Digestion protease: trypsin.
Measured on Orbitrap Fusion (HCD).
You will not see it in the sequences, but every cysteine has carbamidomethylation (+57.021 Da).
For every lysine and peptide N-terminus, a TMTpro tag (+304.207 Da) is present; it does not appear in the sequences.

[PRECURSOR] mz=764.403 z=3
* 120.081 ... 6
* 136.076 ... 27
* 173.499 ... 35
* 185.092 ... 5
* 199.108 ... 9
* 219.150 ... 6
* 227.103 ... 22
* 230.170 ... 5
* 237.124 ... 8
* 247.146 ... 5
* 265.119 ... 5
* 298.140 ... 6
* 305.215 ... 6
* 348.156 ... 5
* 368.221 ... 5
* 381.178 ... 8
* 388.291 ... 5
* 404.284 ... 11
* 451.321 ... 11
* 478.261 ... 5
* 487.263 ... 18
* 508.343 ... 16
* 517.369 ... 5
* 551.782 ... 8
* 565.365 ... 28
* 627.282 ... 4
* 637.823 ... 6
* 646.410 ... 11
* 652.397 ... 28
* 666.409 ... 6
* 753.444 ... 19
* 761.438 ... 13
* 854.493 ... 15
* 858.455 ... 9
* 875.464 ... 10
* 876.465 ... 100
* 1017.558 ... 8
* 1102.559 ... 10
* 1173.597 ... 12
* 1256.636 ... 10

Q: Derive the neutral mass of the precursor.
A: Using (m/z − 1.00728) × 3, the mass is 2290.187 Da.

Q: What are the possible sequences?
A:
- VLEDDPEATYTTSGGK (0.99)

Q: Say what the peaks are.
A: 136.076 [immonium Y], 199.108 [int(PE-CO)], 227.103 [int(PE)], 237.124 [int(TY-CO)], 265.119 [int(TY)], 298.140 [int(PEA)], 305.215 [intact tag], 368.221 [y5-H2O 2+], 404.284 [b1], 451.321 [y1], 508.343 [y2], 517.369 [b2], 565.365 [y3], 646.410 [b3], 652.397 [y4], 753.444 [y5], 761.438 [b4], 854.493 [y6], 858.455 [b5-H2O], 876.465 [b5], 1017.558 [y7], 1102.559 [b7], 1173.597 [b8], 1256.636 [b9-H2O]

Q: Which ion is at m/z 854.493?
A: The peak at m/z 854.493 comes from y6, that is, the last 6 residues (TTSGGK), charge 1+.

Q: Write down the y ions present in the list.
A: y1, y2, y3, y4, y5, y6 and y7.